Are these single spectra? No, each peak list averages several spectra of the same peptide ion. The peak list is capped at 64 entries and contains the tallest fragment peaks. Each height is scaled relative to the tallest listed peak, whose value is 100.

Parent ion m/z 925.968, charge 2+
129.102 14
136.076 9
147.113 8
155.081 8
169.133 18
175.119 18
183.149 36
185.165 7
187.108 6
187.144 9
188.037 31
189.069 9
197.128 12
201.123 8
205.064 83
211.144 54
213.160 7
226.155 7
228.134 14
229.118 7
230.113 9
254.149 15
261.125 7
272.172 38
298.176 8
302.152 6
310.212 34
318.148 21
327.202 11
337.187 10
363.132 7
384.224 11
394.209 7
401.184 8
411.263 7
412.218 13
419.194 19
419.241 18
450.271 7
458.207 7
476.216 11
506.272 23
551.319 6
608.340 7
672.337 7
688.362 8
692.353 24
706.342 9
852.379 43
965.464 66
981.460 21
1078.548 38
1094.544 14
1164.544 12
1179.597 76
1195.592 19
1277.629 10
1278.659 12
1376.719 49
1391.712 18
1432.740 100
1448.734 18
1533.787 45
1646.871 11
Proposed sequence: GM(ox)LTGPVTILC(cam)WSFPR
Confidence: very high
Other candidates: none
Modified residues: oxidation on M2 and carbamidomethylation on C11 | Theoretical neutral mass: 1849.9219 Da | Intensity explained: 53% | Bond coverage: 14 of 15 | Protein match: 5-methyltetrahydropteroyltriglutamate--homocysteine methyltransferase (metE, P25665) | Position in protein: 550-565 | Residues whose order the peaks leave open: G1-M2
Peak labels: {"internal-GP": 155.081, "internal-PV-CO": 169.133, "y1": 175.119, "internal-PV": 197.128, "internal-VT": 201.123, "b2": 205.064, "b3-CH4SO": 254.149, "internal-M(ox)L": 261.125, "y2": 272.172, "internal-PVT": 298.176, "b3": 318.148, "b4-H2O": 401.184, "internal-PVTI": 411.263, "b5-CH4SO": 412.218, "b4": 419.194, "y3": 419.241, "b5-H2O": 458.207, "b5": 476.216, "y4": 506.272, "b7-CH4SO": 608.340, "b7": 672.337, "y11²⁺": 688.362, "y5": 692.353, "y6": 852.379, "y7": 965.464, "y8": 1078.548, "y9": 1179.597, "y10": 1278.659, "y13": 1533.787, "y14": 1646.871}

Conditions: The analysed material came from Escherichia coli. Fragmentation method: HCD.